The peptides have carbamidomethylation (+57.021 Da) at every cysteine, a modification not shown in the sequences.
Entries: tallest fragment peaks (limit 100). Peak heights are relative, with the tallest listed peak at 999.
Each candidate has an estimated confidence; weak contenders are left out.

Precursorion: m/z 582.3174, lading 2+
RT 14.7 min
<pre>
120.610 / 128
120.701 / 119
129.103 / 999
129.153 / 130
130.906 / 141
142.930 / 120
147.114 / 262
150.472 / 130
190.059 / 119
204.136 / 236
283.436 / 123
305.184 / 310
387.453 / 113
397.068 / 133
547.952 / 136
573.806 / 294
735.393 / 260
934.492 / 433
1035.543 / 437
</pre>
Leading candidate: KTAQSTLETGK
Conf.: 99%
Alternative assignments: none in contention
Mods: none
Elemental formula: C48H86N14O19
Monoisotopic mass: 1162.6194 Da
Mass error: +0.8 ppm
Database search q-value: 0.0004
Protein: Perilipin-4-like isoform X1 (LOC113502218, A0A7E5WFK9)
Organism: Trichoplusia ni
Order taken from the database: A3-Q4, S5-E8
What each peak is:
* 129.103 = y1-H2O+
* 1035.543 = y10+
* 934.492 = y9+
* 305.184 = y3+
* 573.806 = p-NH3++
* 147.114 = y1+
* 735.393 = y7+
* 204.136 = y2+

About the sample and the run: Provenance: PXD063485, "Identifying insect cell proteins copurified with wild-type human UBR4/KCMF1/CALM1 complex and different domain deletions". Material from Trichoplusia ni was analysed. Proteins were digested with trypsin. The fragmentation method was HCD, and the measurements were made on Orbitrap Exploris 480.